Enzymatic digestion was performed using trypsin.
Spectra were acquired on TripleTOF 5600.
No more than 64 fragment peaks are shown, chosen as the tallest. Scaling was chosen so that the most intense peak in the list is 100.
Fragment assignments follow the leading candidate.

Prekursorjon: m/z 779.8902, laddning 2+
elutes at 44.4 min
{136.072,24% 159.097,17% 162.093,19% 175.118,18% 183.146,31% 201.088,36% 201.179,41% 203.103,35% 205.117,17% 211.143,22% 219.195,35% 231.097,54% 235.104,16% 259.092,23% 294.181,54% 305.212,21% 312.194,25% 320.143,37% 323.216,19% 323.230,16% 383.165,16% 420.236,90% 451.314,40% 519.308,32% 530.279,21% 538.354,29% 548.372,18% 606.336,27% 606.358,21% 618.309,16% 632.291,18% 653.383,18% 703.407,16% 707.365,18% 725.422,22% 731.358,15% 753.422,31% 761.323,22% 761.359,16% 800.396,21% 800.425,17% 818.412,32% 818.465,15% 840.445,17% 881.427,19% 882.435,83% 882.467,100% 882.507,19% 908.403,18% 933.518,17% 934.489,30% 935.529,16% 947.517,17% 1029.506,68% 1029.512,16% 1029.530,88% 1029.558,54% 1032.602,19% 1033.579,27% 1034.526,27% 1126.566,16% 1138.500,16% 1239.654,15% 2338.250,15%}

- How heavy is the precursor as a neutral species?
  It comes to 1557.766 Da, via (m/z − 1.00728) × 2.

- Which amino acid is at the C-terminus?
  A, alanine.

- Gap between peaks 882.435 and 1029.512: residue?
  Between the peaks lies a gap of 147.077, matching phenylalanine (F), for which the residue mass is 147.068.

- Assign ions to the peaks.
  320.14 y3 +TEA | 530.28 y5 +PI | 420.24 b1 +(itraq8)-D | 519.31 b2 +V | 606.34 b3 +S | 882.44 b5 +FE | 1029.51 b6 +F | 1126.57 b7 +P | 1239.65 b8 +I | 201.09 y2-H2O | 305.21 intact tag

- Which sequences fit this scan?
  (itraq8)-DVSFEFPITEA, probability 99%

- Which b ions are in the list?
  b1, b2, b3, b5, b6, b7 and b8.

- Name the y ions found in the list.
  y3 and y5.

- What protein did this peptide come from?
  40S ribosomal protein S7 (Ahy_A03g015705, A0A445E194), residues 235 to 245.

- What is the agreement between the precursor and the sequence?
  Expected m/z 779.9007; deviation -13.5 ppm.